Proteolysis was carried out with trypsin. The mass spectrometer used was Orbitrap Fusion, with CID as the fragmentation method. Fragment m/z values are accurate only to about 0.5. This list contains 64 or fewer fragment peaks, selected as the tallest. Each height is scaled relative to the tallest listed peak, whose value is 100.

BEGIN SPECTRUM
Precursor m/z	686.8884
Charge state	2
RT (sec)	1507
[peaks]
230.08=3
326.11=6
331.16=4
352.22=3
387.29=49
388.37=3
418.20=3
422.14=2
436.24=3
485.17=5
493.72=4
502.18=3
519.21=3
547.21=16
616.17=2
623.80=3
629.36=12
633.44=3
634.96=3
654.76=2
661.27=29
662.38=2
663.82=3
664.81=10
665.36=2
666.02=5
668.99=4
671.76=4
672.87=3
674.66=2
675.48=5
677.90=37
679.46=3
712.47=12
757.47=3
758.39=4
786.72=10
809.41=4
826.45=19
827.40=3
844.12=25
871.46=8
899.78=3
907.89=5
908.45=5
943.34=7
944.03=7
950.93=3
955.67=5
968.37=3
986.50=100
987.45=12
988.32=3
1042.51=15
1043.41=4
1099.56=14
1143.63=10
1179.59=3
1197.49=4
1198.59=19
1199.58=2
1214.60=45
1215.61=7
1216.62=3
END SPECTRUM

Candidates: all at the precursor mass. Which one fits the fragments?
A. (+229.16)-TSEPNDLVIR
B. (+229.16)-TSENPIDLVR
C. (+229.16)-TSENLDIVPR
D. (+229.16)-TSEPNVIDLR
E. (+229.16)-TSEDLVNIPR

B

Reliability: very high, 99%
Peaks accounted for: 387.29 -> y3; 502.18 -> y4; 712.47 -> y6; 826.45 -> y7; 1042.51 -> y9; 331.16 -> b1; 418.20 -> b2; 547.21 -> b3; 661.27 -> b4; 758.39 -> b5; 871.46 -> b6; 986.50 -> b7; 1099.56 -> b8; 1198.59 -> b9; 485.17 -> y4-NH3; 809.41 -> y7-NH3; 519.21 -> a3; 677.90 -> prec-H2O(2+); 388.37 -> y3 13C; 662.38 -> b4 13C; 827.40 -> y7 13C; 987.45 -> b7 13C; 1043.41 -> y9 13C; 1199.58 -> b9 13C